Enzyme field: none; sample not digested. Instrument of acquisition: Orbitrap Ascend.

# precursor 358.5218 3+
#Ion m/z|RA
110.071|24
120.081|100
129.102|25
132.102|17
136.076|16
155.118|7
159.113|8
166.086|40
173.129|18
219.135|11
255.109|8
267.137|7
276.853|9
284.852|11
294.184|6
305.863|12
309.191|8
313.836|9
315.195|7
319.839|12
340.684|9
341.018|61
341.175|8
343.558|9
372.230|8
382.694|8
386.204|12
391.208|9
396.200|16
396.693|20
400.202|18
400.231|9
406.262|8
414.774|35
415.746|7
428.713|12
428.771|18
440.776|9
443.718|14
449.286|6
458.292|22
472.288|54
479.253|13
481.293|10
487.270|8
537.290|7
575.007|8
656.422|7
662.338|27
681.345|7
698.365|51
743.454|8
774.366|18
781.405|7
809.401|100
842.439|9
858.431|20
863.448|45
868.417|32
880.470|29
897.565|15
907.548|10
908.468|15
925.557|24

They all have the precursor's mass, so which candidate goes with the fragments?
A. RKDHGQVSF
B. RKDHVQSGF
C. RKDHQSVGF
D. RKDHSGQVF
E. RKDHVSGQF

D.

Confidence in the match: secure, 99%
Identified fragments: 809.401: b7, 120.081: Imm-F, 166.086: y1, 880.470: a8, 110.071: Imm-H, 396.693: b7-NH3++, 396.200: b7-H2O++, 908.468: b8, 400.231: b3, 341.175: b6++, 681.345: b6, 537.290: b4, 781.405: a7